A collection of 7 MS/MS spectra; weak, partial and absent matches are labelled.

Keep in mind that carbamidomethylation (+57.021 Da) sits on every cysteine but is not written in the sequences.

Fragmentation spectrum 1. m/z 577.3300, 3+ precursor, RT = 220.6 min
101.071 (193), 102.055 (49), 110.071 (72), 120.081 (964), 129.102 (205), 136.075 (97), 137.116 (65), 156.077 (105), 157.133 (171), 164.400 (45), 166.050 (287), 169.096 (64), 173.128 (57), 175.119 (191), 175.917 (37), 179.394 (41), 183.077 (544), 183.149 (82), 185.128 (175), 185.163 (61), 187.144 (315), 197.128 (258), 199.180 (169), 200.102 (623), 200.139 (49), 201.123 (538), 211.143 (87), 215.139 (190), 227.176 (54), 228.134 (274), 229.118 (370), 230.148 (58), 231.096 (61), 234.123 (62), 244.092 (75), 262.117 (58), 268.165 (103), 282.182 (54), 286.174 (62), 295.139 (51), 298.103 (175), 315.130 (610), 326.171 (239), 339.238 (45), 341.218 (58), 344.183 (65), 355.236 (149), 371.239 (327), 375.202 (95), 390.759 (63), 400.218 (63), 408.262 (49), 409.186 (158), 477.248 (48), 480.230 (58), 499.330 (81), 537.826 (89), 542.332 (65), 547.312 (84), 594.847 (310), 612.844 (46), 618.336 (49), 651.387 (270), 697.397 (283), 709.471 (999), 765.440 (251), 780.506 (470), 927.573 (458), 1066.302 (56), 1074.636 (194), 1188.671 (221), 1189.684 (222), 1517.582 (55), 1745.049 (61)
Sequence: AQDIINFFAPLKPVR with an M+1 precursor 0.90
Assignments:
y1	175.119
y3	371.239
y4	499.330
y6	709.471
y6++	355.236
y7	780.506
y7++	390.759
y8	927.573
y9	1074.636
y9++	537.826
y10	1188.671
y10++	594.847
y11++	651.387
y13++	765.440
b2	200.102
b3	315.130
b2-NH3	183.077
b3-NH3	298.103
internal AP	169.096
internal PL-CO	183.149
internal PV	197.128
internal II-CO	199.180
internal IN-CO	200.139
internal DI-CO	201.123
internal PL	211.143
internal II	227.176
internal IN	228.134
internal DI	229.118
internal NF-CO	234.123
internal QD	244.092
internal NF	262.117
internal APL	282.182
internal PLK	339.238
internal IIN	341.218
internal INF	375.202
internal NFF	409.186
imm(Q)	101.071
imm(F)	120.081
y10 isotope	1189.684

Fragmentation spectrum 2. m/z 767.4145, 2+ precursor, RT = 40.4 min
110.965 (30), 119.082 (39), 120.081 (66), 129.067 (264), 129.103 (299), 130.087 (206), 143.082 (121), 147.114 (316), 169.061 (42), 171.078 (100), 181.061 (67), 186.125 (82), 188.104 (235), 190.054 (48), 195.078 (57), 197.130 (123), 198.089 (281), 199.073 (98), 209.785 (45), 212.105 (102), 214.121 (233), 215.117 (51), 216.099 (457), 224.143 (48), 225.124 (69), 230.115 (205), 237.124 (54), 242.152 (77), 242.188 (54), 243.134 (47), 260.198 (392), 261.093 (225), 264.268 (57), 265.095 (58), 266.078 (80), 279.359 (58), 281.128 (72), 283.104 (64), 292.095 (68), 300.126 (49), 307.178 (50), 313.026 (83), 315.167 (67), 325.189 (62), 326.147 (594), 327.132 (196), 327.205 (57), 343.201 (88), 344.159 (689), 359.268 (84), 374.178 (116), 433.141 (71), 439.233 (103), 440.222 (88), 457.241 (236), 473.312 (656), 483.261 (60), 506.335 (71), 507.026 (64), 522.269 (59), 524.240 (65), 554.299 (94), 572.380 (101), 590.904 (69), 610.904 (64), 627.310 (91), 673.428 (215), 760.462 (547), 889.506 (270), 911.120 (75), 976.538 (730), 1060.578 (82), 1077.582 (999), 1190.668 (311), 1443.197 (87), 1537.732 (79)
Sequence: NTQLTSESTVNVLK 0.99
Assignments:
y1	147.114
y2	260.198
y3	359.268
y4	473.312
y5	572.380
y6	673.428
y7	760.462
y8	889.506
y9	976.538
y10	1077.582
y11	1190.668
b2	216.099
b3	344.159
b4	457.241
y1-H2O	129.103
y1-NH3	130.087
y2-H2O	242.188
b2-H2O	198.089
b2-NH3	199.073
b3-H2O	326.147
b3-NH3	327.132
b4-H2O	439.233
b6-H2O	627.310
a2	188.104
internal VN-CO	186.125
internal TQ-H2O	212.105
internal VN	214.121
internal TQ	230.115
internal QL	242.152
internal TVN	315.167
internal TQL-H2O	325.189
internal NVL	327.205
internal TQL	343.201

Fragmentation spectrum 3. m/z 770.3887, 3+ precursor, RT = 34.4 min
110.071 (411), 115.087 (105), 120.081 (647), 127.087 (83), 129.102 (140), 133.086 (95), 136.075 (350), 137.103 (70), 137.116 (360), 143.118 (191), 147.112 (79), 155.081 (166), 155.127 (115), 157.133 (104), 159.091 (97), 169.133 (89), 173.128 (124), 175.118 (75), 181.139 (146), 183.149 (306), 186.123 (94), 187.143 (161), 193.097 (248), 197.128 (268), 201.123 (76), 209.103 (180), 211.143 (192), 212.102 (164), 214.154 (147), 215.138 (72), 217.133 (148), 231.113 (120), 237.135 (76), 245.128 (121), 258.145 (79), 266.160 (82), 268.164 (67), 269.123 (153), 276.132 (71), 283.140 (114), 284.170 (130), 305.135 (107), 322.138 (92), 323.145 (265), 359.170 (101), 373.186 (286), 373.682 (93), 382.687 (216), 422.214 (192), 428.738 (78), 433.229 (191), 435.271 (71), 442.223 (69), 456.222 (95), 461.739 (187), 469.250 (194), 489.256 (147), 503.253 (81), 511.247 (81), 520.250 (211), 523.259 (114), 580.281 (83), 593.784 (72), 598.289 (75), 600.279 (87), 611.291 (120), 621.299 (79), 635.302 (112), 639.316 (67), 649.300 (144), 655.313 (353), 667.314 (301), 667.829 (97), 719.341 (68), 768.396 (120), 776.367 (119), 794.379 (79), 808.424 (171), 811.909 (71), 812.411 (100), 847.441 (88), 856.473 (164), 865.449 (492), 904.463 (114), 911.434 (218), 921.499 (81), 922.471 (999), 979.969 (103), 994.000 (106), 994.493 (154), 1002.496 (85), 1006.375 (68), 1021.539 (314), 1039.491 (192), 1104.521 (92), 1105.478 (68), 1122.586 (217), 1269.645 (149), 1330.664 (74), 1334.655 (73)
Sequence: GQHVTGSPFQFTVGPLGEGGAHK with an M+1 precursor 0.90
Assignments:
y1	147.112
y2	284.170
y5	469.250
y6	598.289
y7	655.313
y8	768.396
y9	865.449
y9++	433.229
y10	922.471
y10++	461.739
y11	1021.539
y12	1122.586
y13	1269.645
b3	323.145
b4	422.214
b5	523.259
b6	580.281
b7	667.314
b8++	382.687
b9	911.434
b9++	456.222
b10	1039.491
b10++	520.250
b11++	593.784
y1-H2O	129.102
y2-H2O	266.160
y9-H2O	847.441
y10-H2O	904.463
y16-H2O++	812.411
b3-H2O	305.135
b7-H2O	649.300
b8-H2O++	373.682
b10-H2O++	511.247
b12-H2O++	635.302
a7	639.316
internal GP-CO	127.087
internal GP	155.081
internal VT-CO	173.128
internal PL-CO	183.149
internal VT	201.123
internal AH	209.103
internal PL	211.143
internal PF-CO	217.133
internal HV	237.135
internal PF	245.128
internal VTG	258.145
internal GPL	268.164
internal FQ	276.132
internal PFQ	373.186
internal PFQFT	621.299
imm(H)	110.071
imm(F)	120.081

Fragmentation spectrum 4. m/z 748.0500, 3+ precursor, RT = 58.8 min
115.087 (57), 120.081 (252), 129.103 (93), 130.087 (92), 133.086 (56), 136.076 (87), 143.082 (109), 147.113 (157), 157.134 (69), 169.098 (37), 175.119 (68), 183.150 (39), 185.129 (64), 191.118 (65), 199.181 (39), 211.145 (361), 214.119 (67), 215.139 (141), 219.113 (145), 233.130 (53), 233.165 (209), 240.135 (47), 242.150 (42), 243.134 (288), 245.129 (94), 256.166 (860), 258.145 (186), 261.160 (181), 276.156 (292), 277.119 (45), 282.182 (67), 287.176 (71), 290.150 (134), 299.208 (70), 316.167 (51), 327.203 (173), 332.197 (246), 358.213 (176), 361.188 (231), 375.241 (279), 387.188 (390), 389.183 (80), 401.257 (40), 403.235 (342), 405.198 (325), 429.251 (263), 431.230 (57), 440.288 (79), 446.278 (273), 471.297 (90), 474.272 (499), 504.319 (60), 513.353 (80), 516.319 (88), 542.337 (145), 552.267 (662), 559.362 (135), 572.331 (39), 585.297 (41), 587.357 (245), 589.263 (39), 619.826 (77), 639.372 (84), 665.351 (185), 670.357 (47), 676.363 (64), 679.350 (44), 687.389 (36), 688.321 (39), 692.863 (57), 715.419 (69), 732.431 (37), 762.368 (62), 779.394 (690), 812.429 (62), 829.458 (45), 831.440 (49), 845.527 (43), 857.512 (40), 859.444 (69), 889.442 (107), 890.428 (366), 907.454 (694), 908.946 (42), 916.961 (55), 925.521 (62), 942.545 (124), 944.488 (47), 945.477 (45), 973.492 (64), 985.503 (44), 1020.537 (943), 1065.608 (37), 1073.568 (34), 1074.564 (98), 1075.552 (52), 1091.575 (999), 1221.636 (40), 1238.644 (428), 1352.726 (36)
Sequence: FDTANAKAALFALQNLFEEK with an M+1 precursor 0.50; else FDTAN[+0.9840]AKAALFALQNLFEEK 0.40
Either deamidation, or the instrument picked a heavier isotope.
Assignments (best match):
y1	147.113
y2	276.156
y3	405.198
y4	552.267
y5	665.351
y6	779.394
y7	907.454
y8	1020.537
y9	1091.575
y10	1238.644
y10++	619.826
y11++	676.363
b12	1221.636
y1-H2O	129.103
y1-NH3	130.087
y2-H2O	258.145
y3-H2O	387.188
y6-NH3	762.368
y7-H2O	889.442
y9-H2O	1073.568
b10-H2O	985.503
internal AA-CO	115.087
internal AA	143.082
internal AL-CO	157.134
internal AL	185.129
internal FA-CO	191.118
internal FA	219.113
internal LF-CO	233.165
internal LQ	242.150
internal AAL	256.166
internal LF	261.160
internal FE	277.119
internal ALF	332.197
internal AALF	403.235
imm(F)	120.081
y9-H2O isotope	1074.564

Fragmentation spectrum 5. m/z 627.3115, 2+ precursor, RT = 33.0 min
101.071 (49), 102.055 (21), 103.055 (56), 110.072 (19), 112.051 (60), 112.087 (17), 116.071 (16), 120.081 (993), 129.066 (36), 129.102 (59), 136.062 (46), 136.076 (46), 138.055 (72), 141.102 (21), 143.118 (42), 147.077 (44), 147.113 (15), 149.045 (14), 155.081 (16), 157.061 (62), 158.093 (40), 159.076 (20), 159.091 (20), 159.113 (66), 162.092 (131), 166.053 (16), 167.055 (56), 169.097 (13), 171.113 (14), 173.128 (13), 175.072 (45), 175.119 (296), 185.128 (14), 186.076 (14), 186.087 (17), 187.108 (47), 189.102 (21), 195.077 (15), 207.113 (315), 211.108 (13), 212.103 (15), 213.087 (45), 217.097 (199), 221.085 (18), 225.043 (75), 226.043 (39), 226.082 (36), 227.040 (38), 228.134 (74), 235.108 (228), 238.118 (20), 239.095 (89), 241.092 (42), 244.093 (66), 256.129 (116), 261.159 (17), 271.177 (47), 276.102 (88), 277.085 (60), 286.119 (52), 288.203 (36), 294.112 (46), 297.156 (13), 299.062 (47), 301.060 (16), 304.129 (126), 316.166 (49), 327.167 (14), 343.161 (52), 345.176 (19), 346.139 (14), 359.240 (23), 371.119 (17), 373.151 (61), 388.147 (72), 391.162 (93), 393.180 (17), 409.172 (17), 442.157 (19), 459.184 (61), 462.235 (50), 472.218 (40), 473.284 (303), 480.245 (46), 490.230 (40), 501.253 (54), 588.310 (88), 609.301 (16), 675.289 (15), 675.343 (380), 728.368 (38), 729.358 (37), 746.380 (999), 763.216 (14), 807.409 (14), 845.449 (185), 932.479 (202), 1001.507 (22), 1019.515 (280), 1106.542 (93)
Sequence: FSSSVASDNAIR 0.99
Assignments:
y1	175.119
y2	288.203
y3	359.240
y4	473.284
y5	588.310
y6	675.343
y7	746.380
y8	845.449
y9	932.479
y10	1019.515
y11	1106.542
b2	235.108
b4	409.172
y1-NH3	158.093
y2-NH3	271.177
y7-H2O	728.368
y7-NH3	729.358
y10-H2O	1001.507
y10-H2O++	501.253
b2-H2O	217.097
b3-H2O	304.129
b4-H2O	391.162
b5-H2O	490.230
a2	207.113
internal VA-CO	143.118
internal SS-CO	147.077
internal SS-H2O	157.061
internal AS	159.076
internal SV-CO	159.113
internal SV-H2O	169.097
internal VA	171.113
internal SS	175.072
internal AI	185.128
internal NA	186.087
internal SV	187.108
internal SSVA	345.176
internal ASDN	388.147
imm(R-NH3)	112.087
imm(F)	120.081

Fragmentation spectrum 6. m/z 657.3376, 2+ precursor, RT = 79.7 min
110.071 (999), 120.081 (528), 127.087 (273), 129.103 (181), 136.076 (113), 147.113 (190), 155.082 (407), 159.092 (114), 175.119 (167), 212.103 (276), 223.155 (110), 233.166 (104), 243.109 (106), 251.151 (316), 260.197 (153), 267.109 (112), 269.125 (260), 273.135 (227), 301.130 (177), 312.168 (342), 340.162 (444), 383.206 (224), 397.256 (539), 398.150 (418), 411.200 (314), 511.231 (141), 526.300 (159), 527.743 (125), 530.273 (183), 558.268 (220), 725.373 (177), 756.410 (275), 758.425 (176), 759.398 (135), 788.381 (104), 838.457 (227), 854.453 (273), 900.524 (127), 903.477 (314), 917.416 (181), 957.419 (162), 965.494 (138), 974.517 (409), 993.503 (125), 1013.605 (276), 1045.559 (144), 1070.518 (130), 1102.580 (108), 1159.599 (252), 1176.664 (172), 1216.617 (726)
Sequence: PGGGAAFVMEHLK 0.99
Assignments:
y1	147.113
y2	260.197
y3	397.256
y4	526.300
y6	756.410
y7	903.477
y8	974.517
y9	1045.559
y10	1102.580
y11	1159.599
y12	1216.617
b2	155.082
b3	212.103
b4	269.125
b5	340.162
b6	411.200
b7	558.268
b9	788.381
b10	917.416
b11++	527.743
y1-H2O	129.103
a2	127.087
a5	312.168
a6	383.206
a7	530.273
internal HL-CO	223.155
internal GGGA	243.109
internal HL	251.151
internal EH	267.109
internal MEH	398.150
internal MEHL	511.231
imm(H)	110.071
imm(F)	120.081

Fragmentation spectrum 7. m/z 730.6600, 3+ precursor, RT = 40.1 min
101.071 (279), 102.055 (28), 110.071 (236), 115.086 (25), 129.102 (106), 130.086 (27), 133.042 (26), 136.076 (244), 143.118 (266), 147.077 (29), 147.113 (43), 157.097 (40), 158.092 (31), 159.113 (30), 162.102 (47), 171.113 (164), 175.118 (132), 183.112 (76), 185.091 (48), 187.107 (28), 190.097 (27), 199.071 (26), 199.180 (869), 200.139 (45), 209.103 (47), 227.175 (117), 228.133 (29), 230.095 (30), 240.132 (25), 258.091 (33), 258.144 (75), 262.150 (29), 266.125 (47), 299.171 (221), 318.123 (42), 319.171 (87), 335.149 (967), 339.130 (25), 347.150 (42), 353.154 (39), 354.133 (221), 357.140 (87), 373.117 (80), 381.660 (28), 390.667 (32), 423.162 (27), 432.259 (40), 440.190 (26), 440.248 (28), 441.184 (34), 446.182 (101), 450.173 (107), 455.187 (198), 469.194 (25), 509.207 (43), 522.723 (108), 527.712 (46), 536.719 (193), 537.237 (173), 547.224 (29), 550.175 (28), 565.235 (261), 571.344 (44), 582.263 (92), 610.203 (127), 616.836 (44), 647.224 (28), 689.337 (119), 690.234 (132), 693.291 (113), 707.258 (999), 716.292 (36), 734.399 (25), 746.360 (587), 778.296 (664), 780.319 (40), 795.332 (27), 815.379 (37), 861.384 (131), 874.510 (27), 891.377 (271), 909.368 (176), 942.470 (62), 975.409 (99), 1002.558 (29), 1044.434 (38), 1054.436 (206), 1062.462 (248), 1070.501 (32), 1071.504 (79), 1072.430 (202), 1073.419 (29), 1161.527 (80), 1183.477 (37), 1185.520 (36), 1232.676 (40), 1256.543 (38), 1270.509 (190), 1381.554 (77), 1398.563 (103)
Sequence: IIPSGDAHQSEYIAPCDCR with an M+1 precursor 0.70; else IIPSGDAHQ[+0.9840]SEYIAPCDCR 0.20
Either deamidation, or the instrument picked a heavier isotope.
Assignments (best match):
y1	175.118
y2	335.149
y3	450.173
y4	610.203
y5	707.258
y5++	354.133
y6	778.296
y7	891.377
y8	1054.436
y9	1183.477
y10	1270.509
y11	1398.563
b2	227.175
y1-NH3	158.092
y2-NH3	318.123
y5-NH3	690.234
y11-NH3	1381.554
y13-NH3++	795.332
a2	199.180
internal PS-CO	157.097
internal PS	185.091
internal AH	209.103
internal PC-CO	230.095
internal PC	258.091
internal HQ	266.125
internal HQS	353.154
internal PSGD	357.140
internal PCD	373.117
internal PSGDAH	565.235
imm(Q)	101.071
imm(E)	102.055
imm(H)	110.071
imm(C(cam))	133.042
imm(Y)	136.076

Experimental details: Sample from Homo sapiens. The experiment used HCD for fragmentation.